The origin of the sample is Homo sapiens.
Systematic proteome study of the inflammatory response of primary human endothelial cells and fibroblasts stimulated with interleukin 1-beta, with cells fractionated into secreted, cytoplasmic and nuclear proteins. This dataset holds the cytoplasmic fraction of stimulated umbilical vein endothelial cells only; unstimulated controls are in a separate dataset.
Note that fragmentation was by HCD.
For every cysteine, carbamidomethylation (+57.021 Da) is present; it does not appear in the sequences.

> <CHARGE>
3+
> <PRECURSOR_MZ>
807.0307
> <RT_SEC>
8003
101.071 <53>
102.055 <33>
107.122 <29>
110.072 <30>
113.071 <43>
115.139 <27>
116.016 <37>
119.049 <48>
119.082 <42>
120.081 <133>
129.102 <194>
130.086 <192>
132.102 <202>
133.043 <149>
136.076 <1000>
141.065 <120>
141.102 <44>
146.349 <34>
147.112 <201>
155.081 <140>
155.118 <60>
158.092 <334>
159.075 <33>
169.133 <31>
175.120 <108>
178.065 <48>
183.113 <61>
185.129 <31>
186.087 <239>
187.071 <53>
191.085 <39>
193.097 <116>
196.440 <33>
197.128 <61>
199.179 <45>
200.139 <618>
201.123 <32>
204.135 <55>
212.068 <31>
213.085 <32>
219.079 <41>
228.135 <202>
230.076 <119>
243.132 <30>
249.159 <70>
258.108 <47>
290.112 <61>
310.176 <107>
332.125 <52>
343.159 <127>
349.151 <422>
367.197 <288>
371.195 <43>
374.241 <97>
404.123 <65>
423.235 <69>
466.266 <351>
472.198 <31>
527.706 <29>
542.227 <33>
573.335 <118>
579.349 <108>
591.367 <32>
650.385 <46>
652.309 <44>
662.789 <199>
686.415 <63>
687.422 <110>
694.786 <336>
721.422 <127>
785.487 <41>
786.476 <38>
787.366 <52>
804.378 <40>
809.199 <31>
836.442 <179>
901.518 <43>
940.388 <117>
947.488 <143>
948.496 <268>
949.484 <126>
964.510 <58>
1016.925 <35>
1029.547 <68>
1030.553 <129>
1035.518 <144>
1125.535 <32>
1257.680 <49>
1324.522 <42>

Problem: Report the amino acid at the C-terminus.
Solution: K, lysine.

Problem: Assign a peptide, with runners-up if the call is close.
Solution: NAYIDNLM(+15.99)ADGTCQDAAIVGYK
Confidence in the match: good

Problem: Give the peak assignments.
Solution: imm. Y at 136.076 | b3 at 349.151 | y4 at 466.266 | a2 at 158.092 | y3 at 367.197 | b2 at 186.087 | y1 at 147.112 | y1-H2O at 129.102 | y1-NH3 at 130.086 | y8 at 836.442 | imm. C(cam) at 133.043 | y9-NH3 at 947.488 | y7 at 721.422 | internal IDN at 343.159 | y5 at 579.349 | y2 at 310.176 | internal CQD at 404.123 | y9 at 964.510 | imm. Q at 101.071 | b3-NH3 at 332.125 | b7-NH3 at 787.366 | internal DAA at 258.108 | y6 at 650.385

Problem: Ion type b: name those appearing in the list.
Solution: b2 and b3.

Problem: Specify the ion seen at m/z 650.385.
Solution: That's y6 at m/z 650.385, in other words the last 6 residues (AIVGYK), charge 1+.

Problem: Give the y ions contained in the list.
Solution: y1, y2, y3, y4, y5, y6, y7, y8 and y9.

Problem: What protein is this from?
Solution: Profilin-1 (PFN1, P07737), residues 5 to 26.